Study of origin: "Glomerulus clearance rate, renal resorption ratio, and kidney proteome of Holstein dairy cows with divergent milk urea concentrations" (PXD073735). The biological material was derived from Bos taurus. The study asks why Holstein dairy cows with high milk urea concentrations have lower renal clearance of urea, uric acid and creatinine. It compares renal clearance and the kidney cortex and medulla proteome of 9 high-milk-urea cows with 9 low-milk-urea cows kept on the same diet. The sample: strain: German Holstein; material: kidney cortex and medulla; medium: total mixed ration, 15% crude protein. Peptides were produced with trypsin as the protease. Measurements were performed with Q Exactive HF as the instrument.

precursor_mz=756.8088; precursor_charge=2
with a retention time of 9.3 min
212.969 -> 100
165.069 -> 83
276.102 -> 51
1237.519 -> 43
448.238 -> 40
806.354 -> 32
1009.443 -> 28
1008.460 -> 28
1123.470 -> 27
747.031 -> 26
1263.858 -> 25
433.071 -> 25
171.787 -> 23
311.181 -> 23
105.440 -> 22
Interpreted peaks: 276.102 is b2; 448.238 is y4; 806.354 is y7; 1008.460 is y9; 1123.470 is y10; 1237.519 is y11
Best hit: M[Oxidation]QNDTTDNETAEK [probable]
Theoretical neutral mass: 1511.6046 Da
Precursor mass error: -1.0 ppm
Observed mass: 1511.603 Da